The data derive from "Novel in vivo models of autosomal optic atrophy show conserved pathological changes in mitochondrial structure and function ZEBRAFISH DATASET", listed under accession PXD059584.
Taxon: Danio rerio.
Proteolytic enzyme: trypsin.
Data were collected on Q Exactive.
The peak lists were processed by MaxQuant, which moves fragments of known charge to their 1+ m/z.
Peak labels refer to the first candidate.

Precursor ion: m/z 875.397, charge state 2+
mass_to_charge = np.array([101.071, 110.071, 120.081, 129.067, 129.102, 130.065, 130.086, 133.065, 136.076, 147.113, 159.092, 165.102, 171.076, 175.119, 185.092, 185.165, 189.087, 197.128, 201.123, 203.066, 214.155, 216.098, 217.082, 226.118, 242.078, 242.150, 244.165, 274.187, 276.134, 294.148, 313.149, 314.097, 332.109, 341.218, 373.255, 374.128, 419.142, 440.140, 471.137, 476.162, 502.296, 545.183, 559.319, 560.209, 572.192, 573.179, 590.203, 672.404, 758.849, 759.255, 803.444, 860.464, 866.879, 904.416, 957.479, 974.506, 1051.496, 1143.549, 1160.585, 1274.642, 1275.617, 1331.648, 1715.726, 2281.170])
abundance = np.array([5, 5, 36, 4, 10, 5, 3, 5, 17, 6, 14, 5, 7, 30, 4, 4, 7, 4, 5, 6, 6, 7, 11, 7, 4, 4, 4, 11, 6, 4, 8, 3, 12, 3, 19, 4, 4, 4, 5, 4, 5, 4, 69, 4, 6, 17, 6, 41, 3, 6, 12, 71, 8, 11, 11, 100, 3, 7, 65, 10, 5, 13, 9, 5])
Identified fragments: y1 +R 175.119, y2 +V 274.187, y3 +V 373.255, y4 +E 502.296, y5 +G 559.319, y6 +I 672.404, y7 +M 803.444, y8 +G 860.464, y9 +N 974.506, y10 +W 1160.585, y12 +GN 1331.648, b2 +TD 217.082, b3 +D 332.109, b4 +S 419.142, b5 +G 476.162, b6 +N 590.203, y9-17 957.479, y10-17 1143.549, y14-17^2 758.849, b3-18 314.097, b6-18 572.192, b6-17 573.179, b7-17 759.255, a2 189.087, precursor-17^2 866.879, int. DS 203.066, int. DSGN 374.128, W immonium 159.092
Putative IDs:
  TDDSGNWNGMIGEVVR, confident, 99%
Formula: C72H112N22O27S
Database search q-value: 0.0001
Source protein: Glutamate receptor (si:ch211-251b21.1, B8JLR6)
Location: 75-90
Taxon: Danio rerio
Order taken from the database: T1-D2